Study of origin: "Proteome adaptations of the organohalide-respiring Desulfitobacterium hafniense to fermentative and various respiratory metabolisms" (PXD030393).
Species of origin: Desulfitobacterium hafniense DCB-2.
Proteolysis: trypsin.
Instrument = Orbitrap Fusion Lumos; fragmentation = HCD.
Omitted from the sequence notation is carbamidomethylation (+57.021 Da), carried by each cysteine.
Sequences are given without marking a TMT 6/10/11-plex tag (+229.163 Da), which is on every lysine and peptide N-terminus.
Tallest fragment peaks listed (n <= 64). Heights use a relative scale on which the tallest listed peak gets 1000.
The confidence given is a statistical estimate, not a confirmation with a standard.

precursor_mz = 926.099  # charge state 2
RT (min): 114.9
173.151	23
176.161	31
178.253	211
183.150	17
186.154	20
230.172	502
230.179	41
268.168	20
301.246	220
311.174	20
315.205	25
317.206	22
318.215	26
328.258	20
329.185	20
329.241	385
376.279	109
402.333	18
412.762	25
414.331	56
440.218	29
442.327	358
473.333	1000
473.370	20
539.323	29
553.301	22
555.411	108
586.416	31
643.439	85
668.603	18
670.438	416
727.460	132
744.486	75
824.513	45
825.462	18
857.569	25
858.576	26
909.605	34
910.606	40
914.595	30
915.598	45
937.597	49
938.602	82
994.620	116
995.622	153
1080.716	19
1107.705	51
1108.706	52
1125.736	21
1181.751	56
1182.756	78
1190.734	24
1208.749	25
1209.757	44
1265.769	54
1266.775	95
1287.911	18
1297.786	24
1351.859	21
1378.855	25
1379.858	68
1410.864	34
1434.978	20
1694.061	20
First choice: VIIDGPLGITGIPK
Confidence in the match: 99%
Alternatives: none
Modified residues: only the fixed ones; Elemental formula: C81[13C]8H153N17[15N]2O22; Backbone bonds with an ion: 13 of 13; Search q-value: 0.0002; From protein: Inner-membrane translocator (Dhaf_4924, B8G0I2); Position in protein: 174-187; Species: Desulfitobacterium hafniense; Observed mass: 1850.183 Da; Order not fixed by the main ion series: none
Annotation: y2+ = 473.333; intact tag = 230.172; b4+ = 670.438; b1+ = 329.241; b2+ = 442.327; a1+ = 301.246; b5+ = 727.460; b8+ = 994.620; y1+ = 376.279; b3+ = 555.411; y4+ = 643.439; y10+ isotope = 1182.756; y5+ = 744.486; a2+ = 414.331; y10+ = 1181.751; b11+ = 1265.769; b9+ isotope = 1108.706; b9+ = 1107.705; b7+ = 937.597; b6+ = 824.513; a7+ = 909.605; y3+ = 586.416; y7+ = 914.595; PLGITG internal = 539.323; y6+ isotope = 858.576; b12+ = 1378.855; y6+ = 857.569; b10+ = 1208.749; b10-H2O+ = 1190.734; GPL internal = 268.168; GITG internal = 329.185